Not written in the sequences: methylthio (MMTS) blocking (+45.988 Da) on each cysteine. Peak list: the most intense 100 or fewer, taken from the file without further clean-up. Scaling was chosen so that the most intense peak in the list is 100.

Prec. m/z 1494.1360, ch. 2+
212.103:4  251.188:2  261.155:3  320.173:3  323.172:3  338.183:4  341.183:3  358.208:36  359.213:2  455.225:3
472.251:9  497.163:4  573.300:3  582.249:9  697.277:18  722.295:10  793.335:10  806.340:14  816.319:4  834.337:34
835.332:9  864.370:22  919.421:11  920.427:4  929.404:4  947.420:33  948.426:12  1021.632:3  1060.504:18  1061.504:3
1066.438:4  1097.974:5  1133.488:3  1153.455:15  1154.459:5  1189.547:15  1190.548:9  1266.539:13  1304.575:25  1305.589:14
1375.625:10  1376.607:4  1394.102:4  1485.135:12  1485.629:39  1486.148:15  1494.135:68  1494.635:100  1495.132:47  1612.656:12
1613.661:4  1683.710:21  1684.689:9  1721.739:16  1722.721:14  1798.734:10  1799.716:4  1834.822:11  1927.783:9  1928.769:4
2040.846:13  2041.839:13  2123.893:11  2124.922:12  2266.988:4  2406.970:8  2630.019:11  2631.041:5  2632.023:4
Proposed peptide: LSHEDDHILEDAGSSDISSDAACTNPNK
Confidence: 0.99
Runners-up: none close
Mods: only the fixed ones
Molecular formula: C119H187N35O51S2
Monoisotopic mass: 2986.2557 Da
Precursor mass error: +0.6 ppm
Protein: PHD finger protein 3 (PHF3, Q92576)
Location: 328-355
Taxon: Homo sapiens
Stretches of unproven order: L1-H3, E4-D5, G13-D16, S19-D20, N27-K28
Ions assigned:
m/z 212.103: internal NP
m/z 261.155: y2
m/z 320.173: b3-18
m/z 338.183: b3
m/z 341.183: y3-17
m/z 358.208: y3
m/z 359.213: y3 M+1
m/z 455.225: y4-17
m/z 472.251: y4
m/z 497.163: internal HEDD
m/z 573.300: y5
m/z 582.249: b5
m/z 697.277: b6
m/z 722.295: y6
m/z 793.335: y7
m/z 806.340: a7
m/z 816.319: b7-18
m/z 834.337: b7
m/z 864.370: y8
m/z 919.421: a8
m/z 920.427: a8 M+1
m/z 929.404: b8-18
m/z 947.420: b8
m/z 948.426: b8 M+1
m/z 1060.504: b9
m/z 1061.504: b9 M+1
m/z 1066.438: y10
m/z 1097.974: b21^2
m/z 1133.488: b22^2
m/z 1153.455: y11
m/z 1154.459: y11 M+1
m/z 1189.547: b10
m/z 1190.548: b10 M+1
m/z 1266.539: y12
m/z 1304.575: b11
m/z 1305.589: b11 M+1
m/z 1375.625: b12
m/z 1485.135: parent-18^2
m/z 1485.629: parent-17^2
m/z 1494.135: parent^2
m/z 1494.635: parent^2 M+1
m/z 1495.132: parent^2 M+2
m/z 1612.656: y16
m/z 1613.661: y16 M+1
m/z 1683.710: y17
m/z 1721.739: b16
m/z 1798.734: y18
m/z 1834.822: b17
m/z 1927.783: y19
m/z 2040.846: y20
m/z 2041.839: y20 M+1
m/z 2123.893: b20
m/z 2630.019: b25
m/z 2631.041: b25 M+1
m/z 2632.023: b25 M+2

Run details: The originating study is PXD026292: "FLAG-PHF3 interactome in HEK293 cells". Organism of origin: Homo sapiens. Proteolysis: trypsin. The spectra come from Q Exactive, and fragmentation was by HCD.